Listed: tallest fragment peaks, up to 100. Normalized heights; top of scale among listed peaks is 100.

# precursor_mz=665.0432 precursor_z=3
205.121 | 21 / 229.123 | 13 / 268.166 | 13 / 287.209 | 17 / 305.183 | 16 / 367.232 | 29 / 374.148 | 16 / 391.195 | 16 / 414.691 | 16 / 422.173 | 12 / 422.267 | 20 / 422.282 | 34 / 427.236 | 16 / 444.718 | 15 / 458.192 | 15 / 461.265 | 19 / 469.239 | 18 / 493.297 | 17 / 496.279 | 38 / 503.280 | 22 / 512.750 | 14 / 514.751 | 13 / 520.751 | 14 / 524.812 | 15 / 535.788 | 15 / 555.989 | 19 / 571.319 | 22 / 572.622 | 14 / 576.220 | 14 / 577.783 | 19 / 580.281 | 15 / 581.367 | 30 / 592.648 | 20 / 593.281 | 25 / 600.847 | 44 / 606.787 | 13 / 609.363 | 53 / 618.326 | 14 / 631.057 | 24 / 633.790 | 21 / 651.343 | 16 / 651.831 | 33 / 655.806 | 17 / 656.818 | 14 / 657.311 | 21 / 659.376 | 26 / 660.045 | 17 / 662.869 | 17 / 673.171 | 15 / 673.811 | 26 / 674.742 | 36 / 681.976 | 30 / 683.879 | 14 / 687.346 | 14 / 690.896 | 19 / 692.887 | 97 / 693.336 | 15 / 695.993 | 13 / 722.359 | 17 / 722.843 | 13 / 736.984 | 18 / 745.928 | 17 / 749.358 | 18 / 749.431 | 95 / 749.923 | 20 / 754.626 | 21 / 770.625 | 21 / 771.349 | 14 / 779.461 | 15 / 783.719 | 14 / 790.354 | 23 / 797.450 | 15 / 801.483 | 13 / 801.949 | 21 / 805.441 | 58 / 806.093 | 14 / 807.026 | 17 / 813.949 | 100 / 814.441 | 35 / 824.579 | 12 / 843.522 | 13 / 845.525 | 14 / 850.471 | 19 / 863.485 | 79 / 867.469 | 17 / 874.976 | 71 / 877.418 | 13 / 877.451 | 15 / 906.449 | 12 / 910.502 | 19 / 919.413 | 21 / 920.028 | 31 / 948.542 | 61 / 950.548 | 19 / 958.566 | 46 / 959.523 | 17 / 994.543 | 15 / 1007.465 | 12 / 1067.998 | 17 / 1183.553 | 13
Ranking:
* PGIVELPSLEDLKVQEVK (confidence 99%)
Mods: none; Elemental formula: C90H153N21O29; Monoisotopic mass: 1992.1143 Da; Precursor mass error: -3.3 ppm; Cleavages seen: 10 of 17; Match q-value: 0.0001; From protein: NADH dehydrogenase [ubiquinone] 1 alpha subcomplex subunit 8 (NDUFA8, P42029); Taxon: Bos taurus; Residues whose order the peaks leave open: P7-S8, L9-E10, L12-V14, Q15-K18
Annotated peaks: b3 = 268.166; b4 = 367.232; y7 2+ = 422.267; b5 = 496.279; y4 = 503.280; y9-NH3 2+ = 535.788; a6 = 581.367; y10 2+ = 600.847; b6 = 609.363; p-NH3 3+ = 659.376; y12-H2O 2+ = 683.879; y12 2+ = 692.887; b14 2+ = 745.928; y13 2+ = 749.431; y14-NH3 2+ = 805.441; y14 2+ = 813.949; y7 = 843.522; y15 2+ = 863.485; y16 2+ = 920.028; y17 2+ = 948.542; y8 = 958.566

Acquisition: Sample organism: Bos taurus. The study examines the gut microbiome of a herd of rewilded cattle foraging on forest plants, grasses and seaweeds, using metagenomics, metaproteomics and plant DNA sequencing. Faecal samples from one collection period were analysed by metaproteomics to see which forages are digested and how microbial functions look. Conditions of this sample: material: feces; setting: rewilded free-ranging herd, forest and coastal foraging; extract: microbial cell protein, in-gel tryptic digest. Peptides were generated by digestion with trypsin. Instrument: timsTOF Pro.